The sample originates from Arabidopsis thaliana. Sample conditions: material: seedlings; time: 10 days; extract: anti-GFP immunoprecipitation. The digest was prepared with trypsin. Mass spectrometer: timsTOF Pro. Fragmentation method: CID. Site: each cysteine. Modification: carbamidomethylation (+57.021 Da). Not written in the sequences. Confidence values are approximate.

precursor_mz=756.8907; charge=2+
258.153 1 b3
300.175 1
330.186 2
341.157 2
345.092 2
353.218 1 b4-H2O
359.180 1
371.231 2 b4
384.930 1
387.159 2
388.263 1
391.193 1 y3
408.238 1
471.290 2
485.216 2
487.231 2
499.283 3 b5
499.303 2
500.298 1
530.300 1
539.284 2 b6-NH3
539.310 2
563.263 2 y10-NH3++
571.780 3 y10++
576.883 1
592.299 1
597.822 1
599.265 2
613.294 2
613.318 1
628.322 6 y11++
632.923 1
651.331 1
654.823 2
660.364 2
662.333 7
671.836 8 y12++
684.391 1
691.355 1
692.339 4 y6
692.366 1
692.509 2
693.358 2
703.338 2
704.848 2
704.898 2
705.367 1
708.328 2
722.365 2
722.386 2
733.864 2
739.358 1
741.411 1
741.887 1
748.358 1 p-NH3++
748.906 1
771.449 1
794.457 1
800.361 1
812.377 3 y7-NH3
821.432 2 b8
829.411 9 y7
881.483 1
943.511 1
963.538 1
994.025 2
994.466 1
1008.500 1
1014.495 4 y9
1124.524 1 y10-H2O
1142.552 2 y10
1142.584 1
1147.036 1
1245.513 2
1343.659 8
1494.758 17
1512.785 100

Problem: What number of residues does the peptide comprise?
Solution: Its length is 14 residues.

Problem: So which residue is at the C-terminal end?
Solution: It is arginine (R).

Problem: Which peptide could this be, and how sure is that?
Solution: AVSLQGQHGPFQ[Deamidated]SR - good, 85%

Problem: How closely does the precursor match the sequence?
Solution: The calculated m/z equals 756.8813; accordingly, the error equals +12.4 ppm.

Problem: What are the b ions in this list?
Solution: b3, b4, b5 and b8.